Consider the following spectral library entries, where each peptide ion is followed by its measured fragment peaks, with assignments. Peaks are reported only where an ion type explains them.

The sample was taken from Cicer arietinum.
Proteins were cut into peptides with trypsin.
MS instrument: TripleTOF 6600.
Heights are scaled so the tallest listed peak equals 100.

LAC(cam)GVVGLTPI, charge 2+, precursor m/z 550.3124
229.155 = 100% [y2]
330.206 = 13% [y3]
345.155 = 5% [b3]
425.276 = 5% [y4-H2O]
501.244 = 8% [b5]
541.299 = 3% [precursor-H2O^2+]
600.320 = 8% [b6]
657.344 = 5% [b7]
871.474 = 18% [b9]
897.475 = 2% [y9-H2O]
Estimated confidence: secure, 99%

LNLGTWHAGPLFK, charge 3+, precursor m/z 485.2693
120.082 = 67% [imm F]
200.137 = 67% [a2]
228.133 = 94% [b2]
294.178 = 33% [y2]
557.296 = 83% [y10^2+]
632.377 = 33% [y6]
662.342 = 100% [y12-NH3^2+]
670.863 = 83% [y12^2+]
769.447 = 33% [y7]
933.442 = 14% [b9-NH3]
955.513 = 33% [y8]
1030.521 = 33% [b10-NH3]
1113.597 = 15% [y10]
1226.664 = 50% [y11]
Estimated confidence: secure, 99%

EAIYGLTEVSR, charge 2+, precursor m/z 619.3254
136.076 = 29% [imm Y]
173.091 = 18% [a2]
175.120 = 4% [y1]
183.079 = 12% [b2-H2O]
201.088 = 42% [b2]
245.123 = 4% [y2-NH3]
249.159 = 7% [int(IY-CO)]
277.158 = 7% [int(IY)]
296.160 = 6% [y5^2+]
314.171 = 20% [b3]
334.174 = 8% [int(IYG)]
361.221 = 12% [y3]
435.221 = 5% [int(YGLT)]
459.232 = 3% [b4-H2O]
490.266 = 11% [y4]
519.282 = 3% [y9^2+]
591.310 = 45% [y5]
704.393 = 21% [y6]
743.405 = 6% [y7-H2O]
761.413 = 88% [y7]
906.476 = 5% [y8-H2O]
924.480 = 100% [y8]
1037.569 = 22% [y9]
1108.601 = 3% [y10]
Estimated confidence: secure, 99%

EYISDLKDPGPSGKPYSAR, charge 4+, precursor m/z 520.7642
136.075 = 15% [imm Y]
173.129 = 4% [int(IS-CO)]
175.117 = 6% [y1]
186.124 = 11% [int(GK)]
201.124 = 5% [int(IS)]
203.066 = 5% [int(SD)]
242.186 = 6% [int(LK)]
265.119 = 32% [a2]
273.157 = 4% [int(SGK)]
275.103 = 13% [b2-H2O]
293.115 = 12% [b2]
297.156 = 8% [y5^2+]
316.151 = 10% [int(ISD)]
333.186 = 6% [y3]
357.214 = 8% [int(DLK)]
370.207 = 10% [int(PSGK)]
388.186 = 17% [b3-H2O]
433.230 = 9% [y8^2+]
472.240 = 8% [int(DLKD)]
475.218 = 9% [b4-H2O]
496.251 = 6% [y4]
524.284 = 14% [int(PGPSGK)]
593.304 = 100% [y5]
778.420 = 14% [y7]
865.452 = 12% [y8]
946.455 = 31% [b8-H2O]
962.505 = 45% [y9]
1019.530 = 18% [y10]
1100.527 = 6% [b10-H2O]
1116.577 = 73% [y11]
1231.599 = 14% [y12]
1359.701 = 13% [y13]
1472.783 = 19% [y14]
1587.816 = 4% [y15]
1656.831 = 5% [y16-H2O]
1674.846 = 66% [y16]
1787.926 = 17% [y17]
Estimated confidence: secure, 99%

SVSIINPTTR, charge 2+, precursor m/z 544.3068
159.113 = 71% [a2]
173.127 = 11% [int(SI-CO)]
187.107 = 28% [b2]
201.125 = 10% [int(SI)]
212.104 = 4% [int(NP)]
228.133 = 6% [int(IN)]
256.129 = 20% [b3-H2O]
274.141 = 14% [b3]
369.211 = 10% [b4-H2O]
387.229 = 5% [b4]
457.235 = 8% [y4-NH3]
474.266 = 44% [y4]
588.310 = 63% [y5]
701.394 = 71% [y6]
814.483 = 32% [y7]
901.510 = 100% [y8]
Estimated confidence: secure, 99%